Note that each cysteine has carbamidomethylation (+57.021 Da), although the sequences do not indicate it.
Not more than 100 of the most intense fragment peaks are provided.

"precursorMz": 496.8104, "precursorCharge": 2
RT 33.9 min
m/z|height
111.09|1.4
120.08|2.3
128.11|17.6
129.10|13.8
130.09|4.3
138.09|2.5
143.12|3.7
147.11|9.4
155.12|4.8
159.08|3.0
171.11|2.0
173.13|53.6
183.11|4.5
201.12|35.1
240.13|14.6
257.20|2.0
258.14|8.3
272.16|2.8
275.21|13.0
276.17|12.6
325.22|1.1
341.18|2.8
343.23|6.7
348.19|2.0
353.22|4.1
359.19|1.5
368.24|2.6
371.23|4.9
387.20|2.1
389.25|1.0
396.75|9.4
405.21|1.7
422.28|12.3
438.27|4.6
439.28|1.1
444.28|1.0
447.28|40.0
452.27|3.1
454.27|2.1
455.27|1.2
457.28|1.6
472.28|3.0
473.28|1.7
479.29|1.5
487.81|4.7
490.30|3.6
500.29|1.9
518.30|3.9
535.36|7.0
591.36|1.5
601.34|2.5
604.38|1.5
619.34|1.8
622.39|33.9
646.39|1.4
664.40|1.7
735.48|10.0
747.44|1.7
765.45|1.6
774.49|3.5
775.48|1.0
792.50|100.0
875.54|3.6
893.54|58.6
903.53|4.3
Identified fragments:
F immonium	120.08
y1-H2O	129.10
y1-NH3	130.09
GL-CO internal	143.12
y1	147.11
TG internal	159.08
GL internal	171.11
a2	173.13
b2-H2O	183.11
b2	201.12
b3-H2O	240.13
y2-H2O	257.20
b3	258.14
TGL internal	272.16
y2	275.21
FK internal	276.17
a4	343.23
SLF internal	348.19
b4-H2O	353.22
TGLS internal	359.19
y6^2+	368.24
b4	371.23
LFK internal	389.25
y7^2+	396.75
y3	422.28
y8-H2O^2+	438.27
y8^2+	447.28
prec-H2O^2+	487.81
y4	535.36
y5-H2O	604.38
y5	622.39
y6	735.48
y7-H2O	774.49
y7	792.50
y8-H2O	875.54
y8	893.54
Assignment: VTGLSLFKK
Certainty: 99%
Chemical formula: C47H81N11O12 | Calculated monoisotopic mass: 991.6066 Da | Residues the ladder does not order: none

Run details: Sample conditions: run type: standard. Fragmentation: HCD. These are synthetic peptides, not a digest.